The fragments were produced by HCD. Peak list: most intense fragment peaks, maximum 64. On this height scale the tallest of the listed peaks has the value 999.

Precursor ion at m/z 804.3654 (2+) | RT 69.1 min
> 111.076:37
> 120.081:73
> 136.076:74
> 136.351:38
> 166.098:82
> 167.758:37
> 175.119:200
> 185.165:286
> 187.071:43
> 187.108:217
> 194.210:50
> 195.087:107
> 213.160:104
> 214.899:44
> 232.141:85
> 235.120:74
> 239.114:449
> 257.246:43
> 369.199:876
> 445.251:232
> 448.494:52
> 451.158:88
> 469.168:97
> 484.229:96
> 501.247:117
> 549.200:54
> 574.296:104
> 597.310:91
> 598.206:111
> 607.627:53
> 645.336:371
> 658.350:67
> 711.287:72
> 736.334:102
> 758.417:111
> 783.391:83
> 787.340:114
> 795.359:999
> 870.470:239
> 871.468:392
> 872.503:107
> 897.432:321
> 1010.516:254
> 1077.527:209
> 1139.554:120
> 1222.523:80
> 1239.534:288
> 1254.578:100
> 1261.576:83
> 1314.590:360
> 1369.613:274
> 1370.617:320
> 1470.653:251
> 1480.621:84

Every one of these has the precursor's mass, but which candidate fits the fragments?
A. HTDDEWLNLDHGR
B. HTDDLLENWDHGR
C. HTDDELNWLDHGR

Answer: C
b and y ions matched to peaks: 14 for A, 11 for B and 17 for C.

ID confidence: confident
Annotated peaks: 795.36 -> prec-H2O(2+); 369.20 -> y3; 239.11 -> b2; 897.43 -> y7; 1370.62 -> y11 iso1; 1239.53 -> b10; 1369.61 -> y11; 1010.52 -> y8; 1470.65 -> y12; 175.12 -> y1; 1139.55 -> y9; 598.21 -> b5; 195.09 -> internal-HG; 1254.58 -> y10; 469.17 -> b4; 484.23 -> y4; 597.31 -> y5; 451.16 -> b4-H2O; 232.14 -> y2; 783.39 -> y6; 711.29 -> b6